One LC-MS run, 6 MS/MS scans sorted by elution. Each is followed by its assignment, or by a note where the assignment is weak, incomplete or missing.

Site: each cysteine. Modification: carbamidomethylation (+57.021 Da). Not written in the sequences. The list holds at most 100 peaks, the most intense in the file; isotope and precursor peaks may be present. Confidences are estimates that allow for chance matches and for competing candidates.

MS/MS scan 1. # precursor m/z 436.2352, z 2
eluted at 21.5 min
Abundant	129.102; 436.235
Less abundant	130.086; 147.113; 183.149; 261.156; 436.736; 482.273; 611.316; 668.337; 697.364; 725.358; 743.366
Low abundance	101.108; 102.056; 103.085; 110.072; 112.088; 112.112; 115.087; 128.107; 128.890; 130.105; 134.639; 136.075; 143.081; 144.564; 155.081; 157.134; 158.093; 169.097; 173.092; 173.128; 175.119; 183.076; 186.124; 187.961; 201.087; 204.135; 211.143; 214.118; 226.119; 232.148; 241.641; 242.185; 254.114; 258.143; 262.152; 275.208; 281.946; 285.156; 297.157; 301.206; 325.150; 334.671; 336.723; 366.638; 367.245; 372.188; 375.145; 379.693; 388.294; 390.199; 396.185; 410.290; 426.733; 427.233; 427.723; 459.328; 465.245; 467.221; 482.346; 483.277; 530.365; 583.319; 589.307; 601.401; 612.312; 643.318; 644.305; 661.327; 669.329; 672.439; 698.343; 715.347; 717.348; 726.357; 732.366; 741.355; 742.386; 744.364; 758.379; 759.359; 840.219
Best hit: [+26.0157]-IARDEGGK
P(correct): 55%
Marked peaks: p(2+) = 436.24; y1-H2O = 129.10; y1-NH3 = 130.09; b7 = 725.36; p(2+) M+1 = 436.74; y1 = 147.11; b4 = 482.27; b5 = 611.32; a7 = 697.36; y3 = 261.16; b6 = 668.34; a2 = 183.15; a5 = 583.32; y4 = 390.20; a1 = 112.11; y2 = 204.14; y4-H2O = 372.19; b6(2+) = 334.67; y2-H2O = 186.12; b2 = 211.14; p-H2O(2+) = 427.23; y6 = 661.33; p-NH3(2+) = 427.72; b4-NH3 = 465.25; y6-NH3 = 644.31; b7 M+1 = 726.36; b3 = 367.25; b4 M+1 = 483.28; b5-H2O(2+) = 297.16; y6-H2O = 643.32; y7 = 732.37; immonium K = 101.11; immonium R-NH3 = 112.09; immonium E = 102.06; b4(2+) = 241.64; y1-H2O M+1 = 130.11

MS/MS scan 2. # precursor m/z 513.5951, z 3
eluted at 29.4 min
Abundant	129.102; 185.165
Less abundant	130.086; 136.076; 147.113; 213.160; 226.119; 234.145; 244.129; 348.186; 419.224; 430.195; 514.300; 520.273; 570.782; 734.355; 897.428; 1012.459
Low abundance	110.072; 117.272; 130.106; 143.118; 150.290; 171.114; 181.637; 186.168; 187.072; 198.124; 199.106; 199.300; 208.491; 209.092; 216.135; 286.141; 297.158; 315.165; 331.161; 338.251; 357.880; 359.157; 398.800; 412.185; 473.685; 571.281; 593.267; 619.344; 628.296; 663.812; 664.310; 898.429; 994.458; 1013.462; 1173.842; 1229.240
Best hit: IVADKDYS[+27.9949]VTANSK
P(correct): 90%
Mods: formylation on S8
Calculated mass: 1537.7624 Da
Marked peaks: y1-H2O = 129.10; a2 = 185.17; y9 = 1012.46; y8 = 897.43; b2 = 213.16; y5 = 520.27; y2 = 234.15; internal ADKD = 430.20; y1 = 147.11; y4 = 419.22; y3 = 348.19; internal DK = 244.13; y10(2+) = 570.78; immonium Y = 136.08; y1-NH3 = 130.09; internal VA-CO = 143.12; y3-NH3 = 331.16; y9 M+1 = 1013.46; y12(2+) = 663.81; y8 M+1 = 898.43; y12(2+) M+1 = 664.31; y11(2+) = 628.30; y10(2+) M+1 = 571.28; y6 = 619.34; a2 M+1 = 186.17; internal ADK = 315.17; y2-H2O = 216.14; internal VA = 171.11; internal AD = 187.07; internal VAD = 286.14; y9-H2O = 994.46; internal DKD = 359.16; y1-H2O M+1 = 130.11

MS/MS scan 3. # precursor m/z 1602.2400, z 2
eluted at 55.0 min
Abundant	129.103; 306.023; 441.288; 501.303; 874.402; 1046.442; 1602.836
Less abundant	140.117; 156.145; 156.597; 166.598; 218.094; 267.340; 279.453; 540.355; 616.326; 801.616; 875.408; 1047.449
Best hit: AIKQVYEEEYGSSLEDDVVGDTSGYYQR selected as M+3
P(correct): 60%
Marked peaks: y7 = 874.40; y9 = 1046.44; b4 = 441.29; y7 M+1 = 875.41; y9 M+1 = 1047.45; b5 = 540.36

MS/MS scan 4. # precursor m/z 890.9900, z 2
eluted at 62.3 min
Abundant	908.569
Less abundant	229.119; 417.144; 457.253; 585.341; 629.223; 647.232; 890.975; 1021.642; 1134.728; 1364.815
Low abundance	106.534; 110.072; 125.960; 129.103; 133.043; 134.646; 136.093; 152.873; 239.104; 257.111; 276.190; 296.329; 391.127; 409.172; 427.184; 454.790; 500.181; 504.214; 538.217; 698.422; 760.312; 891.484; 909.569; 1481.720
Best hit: [+42.0106]-DVCTELLPLIKPQGR
P(correct): 85%
Mods: acetylation on the N-terminus
Calculated mass: 1779.9553 Da
Marked peaks: y8 = 908.57; y4 = 457.25; b5-H2O = 629.22; y9 = 1021.64; b3 = 417.14; y10 = 1134.73; a2 = 229.12; y12 = 1364.82; p(2+) = 890.98; b5 = 647.23; y5 = 585.34; b2 = 257.11; immonium C(cam) = 133.04; b6 = 760.31; b2-H2O = 239.10; y8(2+) = 454.79; b4-H2O = 500.18; p(2+) M+1 = 891.48; y6 = 698.42; internal CTE = 391.13; y8 M+1 = 909.57

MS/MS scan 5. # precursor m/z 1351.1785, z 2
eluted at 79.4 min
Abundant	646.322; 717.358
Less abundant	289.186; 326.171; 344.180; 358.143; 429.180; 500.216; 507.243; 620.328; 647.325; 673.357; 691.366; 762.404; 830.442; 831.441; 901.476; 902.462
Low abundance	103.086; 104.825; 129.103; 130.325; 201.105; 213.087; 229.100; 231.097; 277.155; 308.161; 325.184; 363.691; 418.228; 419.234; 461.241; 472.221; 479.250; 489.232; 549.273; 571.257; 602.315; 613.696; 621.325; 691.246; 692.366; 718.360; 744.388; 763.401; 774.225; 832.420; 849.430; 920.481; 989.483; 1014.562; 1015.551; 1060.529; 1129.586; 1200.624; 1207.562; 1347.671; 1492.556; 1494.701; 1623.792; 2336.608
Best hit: [+42.0106]-TSLYLAASASAEFFADIALAPMEAAK
P(correct): 90%
Mods: acetylation on the N-terminus
Calculated mass: 2700.3357 Da
Marked peaks: y6 = 646.32; y7 = 717.36; b6 = 691.37; b7 = 762.40; b5 = 620.33; b4 = 507.24; b9-H2O = 902.46; b3 = 344.18; b3-H2O = 326.17; y6 M+1 = 647.33; internal APME = 429.18; y9 = 901.48; y8 = 830.44; b6-H2O = 673.36; internal PME = 358.14; y3 = 289.19; internal PMEAA = 500.22; b5-H2O = 602.32; b8 = 849.43; y7 M+1 = 718.36; b4-H2O = 489.23; y4 = 418.23; b2-H2O = 213.09; b7-H2O = 744.39; internal PM = 229.10; y10 = 1014.56; b6 M+1 = 692.37; y11 = 1129.59; internal LY = 277.16; b2 = 231.10; a4 = 479.25; y12 = 1200.62; internal PM-CO = 201.11; b10-H2O = 989.48; y1-H2O = 129.10; y5 = 549.27; b7 M+1 = 763.40; b11-H2O = 1060.53; y4 M+1 = 419.23; y15 = 1623.79

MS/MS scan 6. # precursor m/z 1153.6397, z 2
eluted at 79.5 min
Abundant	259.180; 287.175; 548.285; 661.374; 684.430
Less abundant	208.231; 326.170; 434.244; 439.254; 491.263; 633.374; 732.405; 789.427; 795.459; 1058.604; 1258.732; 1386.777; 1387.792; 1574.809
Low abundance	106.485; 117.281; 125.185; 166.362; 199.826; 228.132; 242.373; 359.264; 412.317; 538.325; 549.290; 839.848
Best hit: [+26.0157]-FLFGGLAGMGATVFVQPLDLVK
P(correct): 90%
Mods: an acetaldehyde adduct on the N-terminus
Calculated mass: 2305.2544 Da
Marked peaks: b5 = 548.29; b2 = 287.18; y6 = 684.43; a2 = 259.18; b6 = 661.37; b3 = 434.24; y13 = 1386.78; b8 = 789.43; b7 = 732.41; y9 = 1058.60; b4 = 491.26; a6 = 633.37; y7-NH3 = 795.46; y11 = 1258.73; internal PLD = 326.17; internal PLDL = 439.25; y13 M+1 = 1387.79; internal PLDLV = 538.33; internal VQ = 228.13; b5 M+1 = 549.29; y3 = 359.26

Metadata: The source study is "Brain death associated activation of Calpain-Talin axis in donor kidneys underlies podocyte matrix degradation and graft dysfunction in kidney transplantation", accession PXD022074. Organism: Homo sapiens. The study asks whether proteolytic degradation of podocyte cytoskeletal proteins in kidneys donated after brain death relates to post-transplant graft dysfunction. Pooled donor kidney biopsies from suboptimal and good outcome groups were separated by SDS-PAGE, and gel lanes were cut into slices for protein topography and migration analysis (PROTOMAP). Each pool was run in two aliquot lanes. Experimental condition: run type: fraction series; material: kidney cortex biopsy, pooled; fraction: gel slice 17. The digest was prepared with trypsin. Which instrument? Q Exactive HF.